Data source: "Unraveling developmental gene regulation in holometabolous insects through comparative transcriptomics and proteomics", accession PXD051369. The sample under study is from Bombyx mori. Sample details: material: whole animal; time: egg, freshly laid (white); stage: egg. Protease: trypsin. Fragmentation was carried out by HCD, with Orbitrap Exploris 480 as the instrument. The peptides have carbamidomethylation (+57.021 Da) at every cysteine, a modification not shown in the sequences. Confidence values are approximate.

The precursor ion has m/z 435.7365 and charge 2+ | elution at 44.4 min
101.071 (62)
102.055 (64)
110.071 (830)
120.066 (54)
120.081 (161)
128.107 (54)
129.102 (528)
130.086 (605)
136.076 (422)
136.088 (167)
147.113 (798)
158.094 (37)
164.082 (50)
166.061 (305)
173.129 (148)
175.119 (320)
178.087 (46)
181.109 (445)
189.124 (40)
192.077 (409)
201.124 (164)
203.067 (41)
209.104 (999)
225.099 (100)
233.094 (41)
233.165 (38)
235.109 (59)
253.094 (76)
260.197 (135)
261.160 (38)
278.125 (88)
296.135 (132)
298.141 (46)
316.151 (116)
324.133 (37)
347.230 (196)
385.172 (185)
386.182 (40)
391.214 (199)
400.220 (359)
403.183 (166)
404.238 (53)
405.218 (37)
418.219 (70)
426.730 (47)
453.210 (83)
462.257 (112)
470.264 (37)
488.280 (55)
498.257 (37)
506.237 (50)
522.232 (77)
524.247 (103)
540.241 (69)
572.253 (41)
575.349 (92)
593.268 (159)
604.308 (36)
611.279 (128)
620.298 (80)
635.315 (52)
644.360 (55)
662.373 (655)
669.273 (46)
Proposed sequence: AHSLDSIK (near certain)
Mods: none
Formula: C37H63N11O13
Theoretical neutral mass: 869.4607 Da
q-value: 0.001
Cleavage: one end was not made by the enzyme
Residues whose order the peaks leave open: none
Labelled peaks: 147.113 (y1); 260.197 (y2); 347.230 (y3); 462.257 (y4); 662.373 (y6); 400.220 (y7(2+)); 209.104 (b2); 296.135 (b3); 524.247 (b5); 611.279 (b6); 129.102 (y1-H2O); 130.086 (y1-NH3); 644.360 (y6-H2O); 278.125 (b3-H2O); 391.214 (b4-H2O); 506.237 (b5-H2O); 593.268 (b6-H2O); 181.109 (a2); 426.730 (precursor-H2O(2+)); 173.129 (internal SL-CO); 201.124 (internal SL); 203.067 (internal DS); 225.099 (internal HS); 298.141 (internal SLD-H2O); 316.151 (internal SLD); 403.183 (internal SLDS); 453.210 (internal HSLD); 110.071 (immonium H)